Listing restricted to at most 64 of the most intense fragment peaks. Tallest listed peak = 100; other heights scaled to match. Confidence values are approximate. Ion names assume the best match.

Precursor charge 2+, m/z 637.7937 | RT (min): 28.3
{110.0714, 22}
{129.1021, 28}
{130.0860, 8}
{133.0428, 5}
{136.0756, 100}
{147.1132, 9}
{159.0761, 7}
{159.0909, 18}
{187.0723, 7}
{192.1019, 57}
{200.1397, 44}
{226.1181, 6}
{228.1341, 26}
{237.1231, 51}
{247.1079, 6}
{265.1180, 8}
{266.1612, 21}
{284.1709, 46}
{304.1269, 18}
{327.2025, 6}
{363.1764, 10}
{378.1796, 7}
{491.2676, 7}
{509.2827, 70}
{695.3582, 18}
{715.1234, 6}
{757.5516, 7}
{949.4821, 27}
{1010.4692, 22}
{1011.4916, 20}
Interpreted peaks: {"imm(H)": 110.0714, "y1-H2O": 129.1021, "y1-NH3": 130.0860, "imm(Y)": 136.0756, "y1": 147.1132, "int. TG": 159.0761, "imm(W)": 159.0909, "int. GE": 187.0723, "int. PQ": 226.1181, "a2": 237.1231, "b2-H2O": 247.1079, "b2": 265.1180, "y2-H2O": 266.1612, "y2": 284.1709, "b3-H2O": 304.1269, "int. PQH": 363.1764, "y4": 509.2827, "y5": 695.3582, "y8": 1010.4692}
Candidate: YTGEEWPQHK [99%]
Modified residues: none | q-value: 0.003 | From protein: Glutathione S-transferase (DPMN_004073, A0A9D4MPN1) | Location: 34-43 | Order taken from the database: Y1-T2, G3-E5, P7-Q8

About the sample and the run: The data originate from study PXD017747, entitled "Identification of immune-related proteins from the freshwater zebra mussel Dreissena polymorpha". The biological source of the sample is Dreissena polymorpha. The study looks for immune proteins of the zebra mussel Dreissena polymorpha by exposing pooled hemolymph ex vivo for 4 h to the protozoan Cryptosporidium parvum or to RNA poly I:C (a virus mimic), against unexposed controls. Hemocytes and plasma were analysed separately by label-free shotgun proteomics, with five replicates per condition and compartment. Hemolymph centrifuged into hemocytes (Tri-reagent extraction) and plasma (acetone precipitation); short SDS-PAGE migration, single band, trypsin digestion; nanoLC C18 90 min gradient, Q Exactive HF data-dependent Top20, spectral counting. Proteins were subjected to digestion with trypsin. Acquisition was done on Q Exactive HF.